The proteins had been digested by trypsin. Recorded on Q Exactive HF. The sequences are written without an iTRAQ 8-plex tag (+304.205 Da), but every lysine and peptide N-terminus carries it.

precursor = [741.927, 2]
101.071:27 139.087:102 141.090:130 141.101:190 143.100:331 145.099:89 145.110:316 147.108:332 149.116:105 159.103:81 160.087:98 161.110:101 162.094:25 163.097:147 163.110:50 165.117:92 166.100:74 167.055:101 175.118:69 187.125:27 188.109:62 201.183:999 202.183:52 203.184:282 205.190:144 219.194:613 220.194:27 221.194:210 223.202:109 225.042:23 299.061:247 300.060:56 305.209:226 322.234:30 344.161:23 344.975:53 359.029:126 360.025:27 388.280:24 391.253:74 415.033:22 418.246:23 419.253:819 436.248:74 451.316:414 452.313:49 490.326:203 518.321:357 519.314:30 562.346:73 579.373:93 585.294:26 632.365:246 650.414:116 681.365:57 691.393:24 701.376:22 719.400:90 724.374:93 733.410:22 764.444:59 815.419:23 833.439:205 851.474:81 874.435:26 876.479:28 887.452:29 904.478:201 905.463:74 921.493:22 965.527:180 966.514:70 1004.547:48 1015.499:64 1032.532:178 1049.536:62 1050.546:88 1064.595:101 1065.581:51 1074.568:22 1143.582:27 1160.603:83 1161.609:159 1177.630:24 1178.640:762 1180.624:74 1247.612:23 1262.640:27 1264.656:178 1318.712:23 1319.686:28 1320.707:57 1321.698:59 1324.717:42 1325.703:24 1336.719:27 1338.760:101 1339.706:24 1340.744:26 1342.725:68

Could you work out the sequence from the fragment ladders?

The precursor sits at m/z 741.927 with charge 2+, so the neutral mass is 1481.839 Da.

Here is the y series, read from the C-terminus and starting from water plus a proton (19.018):
y1 451.316: +432.298 = K(+304.21)
y2 579.373: +128.057 = Q
y3 650.414: +71.041 = A
y? 965.527: +315.113 = a gap that fits E + W (order open)
y? 1064.595: +99.068 = V
What remains between the final y ion and the whole peptide (MH+)? 418.25 = N with the terminal +304.21

b fragments, read from the N-terminus, starting with one proton (1.007):
b1 419.253: +418.246 = N with the terminal +304.21
b2 518.321: +99.068 = V
b3 632.365: +114.044 = N
b4 719.400: +87.035 = S
b5 833.439: +114.039 = N
b6 904.478: +71.039 = A
b7 1032.532: +128.054 = Q
Difference between MH+ less water and the last b ion: 432.30 = K(+304.21)

NVNSNAQK, calculated mass 1481.841 Da, is the peptide that was matched.

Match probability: 0.99
Annotation: 101.07 imm. Q, 305.21 intact tag, 419.25 b1, 451.32 y1, 490.33 a2, 518.32 b2, 562.35 y2-NH3, 579.37 y2, 632.37 b3, 650.41 y3, 719.40 b4, 733.41 p-NH3++, 815.42 b5-H2O, 833.44 b5, 876.48 a6, 887.45 b6-NH3, 904.48 b6, 965.53 y6, 1015.50 b7-NH3, 1032.53 b7, 1064.60 y7